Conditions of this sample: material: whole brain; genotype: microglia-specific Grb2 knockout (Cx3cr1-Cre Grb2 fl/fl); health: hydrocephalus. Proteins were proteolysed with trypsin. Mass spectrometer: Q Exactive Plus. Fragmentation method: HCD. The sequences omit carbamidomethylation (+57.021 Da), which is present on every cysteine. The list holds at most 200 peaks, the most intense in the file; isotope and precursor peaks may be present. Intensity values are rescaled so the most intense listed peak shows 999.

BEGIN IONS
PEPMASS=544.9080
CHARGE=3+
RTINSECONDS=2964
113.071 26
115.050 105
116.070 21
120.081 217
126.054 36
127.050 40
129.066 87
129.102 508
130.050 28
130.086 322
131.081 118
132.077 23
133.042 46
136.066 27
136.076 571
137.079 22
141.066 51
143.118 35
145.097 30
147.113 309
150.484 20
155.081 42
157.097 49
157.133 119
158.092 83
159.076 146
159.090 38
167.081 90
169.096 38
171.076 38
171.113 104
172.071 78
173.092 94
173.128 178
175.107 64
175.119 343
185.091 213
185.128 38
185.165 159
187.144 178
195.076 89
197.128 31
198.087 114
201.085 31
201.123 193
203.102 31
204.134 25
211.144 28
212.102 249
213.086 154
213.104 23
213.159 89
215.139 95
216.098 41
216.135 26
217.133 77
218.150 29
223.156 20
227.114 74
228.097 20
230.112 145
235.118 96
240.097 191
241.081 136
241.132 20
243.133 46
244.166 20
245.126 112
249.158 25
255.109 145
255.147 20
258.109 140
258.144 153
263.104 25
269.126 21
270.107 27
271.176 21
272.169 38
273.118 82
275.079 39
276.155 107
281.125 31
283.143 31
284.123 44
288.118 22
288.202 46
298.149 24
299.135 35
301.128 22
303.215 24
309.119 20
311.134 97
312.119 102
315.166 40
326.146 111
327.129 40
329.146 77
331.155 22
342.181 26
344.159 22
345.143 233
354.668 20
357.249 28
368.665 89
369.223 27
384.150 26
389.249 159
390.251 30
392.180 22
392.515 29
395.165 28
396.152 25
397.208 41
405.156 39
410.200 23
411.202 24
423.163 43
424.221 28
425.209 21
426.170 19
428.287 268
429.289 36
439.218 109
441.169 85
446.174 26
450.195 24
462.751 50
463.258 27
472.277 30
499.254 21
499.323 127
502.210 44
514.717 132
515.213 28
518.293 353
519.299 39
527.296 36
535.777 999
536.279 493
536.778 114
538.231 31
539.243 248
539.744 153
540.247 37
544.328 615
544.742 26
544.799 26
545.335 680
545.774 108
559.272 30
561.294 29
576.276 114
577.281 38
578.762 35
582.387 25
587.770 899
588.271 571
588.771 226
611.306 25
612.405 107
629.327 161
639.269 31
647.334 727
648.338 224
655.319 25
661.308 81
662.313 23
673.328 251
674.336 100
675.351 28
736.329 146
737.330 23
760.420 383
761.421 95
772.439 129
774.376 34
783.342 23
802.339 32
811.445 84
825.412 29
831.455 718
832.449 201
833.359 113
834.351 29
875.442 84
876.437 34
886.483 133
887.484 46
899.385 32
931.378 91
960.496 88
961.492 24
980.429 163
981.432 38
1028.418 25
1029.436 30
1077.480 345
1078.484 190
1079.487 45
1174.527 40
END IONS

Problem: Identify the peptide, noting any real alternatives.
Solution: GGGTADPPFCPHYEK 0.99

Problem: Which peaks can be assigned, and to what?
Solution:
m/z 115.05: b(2)
m/z 120.08: imm F
m/z 129.10: y(1)-H2O
m/z 130.09: y(1)-NH3
m/z 133.04: imm C(cam)
m/z 136.08: imm Y
m/z 137.08: imm Y M+1
m/z 147.11: y(1)
m/z 172.07: b(3)
m/z 198.09: internal GGT-H2O
m/z 212.10: internal GTA-H2O
m/z 213.10: internal GTA-H2O M+1
m/z 216.10: internal GGT
m/z 230.11: internal GTA
m/z 245.13: a(4)
m/z 255.11: b(4)-H2O
m/z 258.14: y(2)-H2O
m/z 270.11: internal TAD-H2O
m/z 273.12: b(4)
m/z 276.16: y(2)
m/z 284.12: internal ADP
m/z 288.12: internal TAD
m/z 326.15: b(5)-H2O
m/z 342.18: internal PPF
m/z 344.16: b(5)
m/z 345.14: internal GTAD
m/z 405.16: internal PFC
m/z 439.22: y(3)
m/z 441.17: b(6)-H2O
m/z 502.21: internal PPFC
m/z 539.24: y(8)++
m/z 539.74: y(8)++ M+1
m/z 540.25: y(8)++ M+2
m/z 576.28: y(4)
m/z 577.28: y(4) M+1
m/z 578.76: y(9)-H2O++
m/z 587.77: y(9)++
m/z 588.27: y(9)++ M+1
m/z 588.77: y(9)++ M+2
m/z 639.27: internal PFCPH
m/z 655.32: y(5)-H2O
m/z 673.33: y(5)
m/z 674.34: y(5) M+1
m/z 833.36: y(6)
m/z 980.43: y(7)
m/z 981.43: y(7) M+1
m/z 1077.48: y(8)
m/z 1078.48: y(8) M+1
m/z 1079.49: y(8) M+2
m/z 1174.53: y(9)

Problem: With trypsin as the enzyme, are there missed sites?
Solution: Missed sites: 0.

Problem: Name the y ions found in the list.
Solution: y1, y2, y3, y4, y5, y6, y7, y8 and y9.

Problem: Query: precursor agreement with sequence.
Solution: The calculated m/z equals 544.9086; accordingly, the error equals -1.0 ppm.

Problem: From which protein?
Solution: Ephrin-B3 (Efnb3, O35393), residues 299 to 313.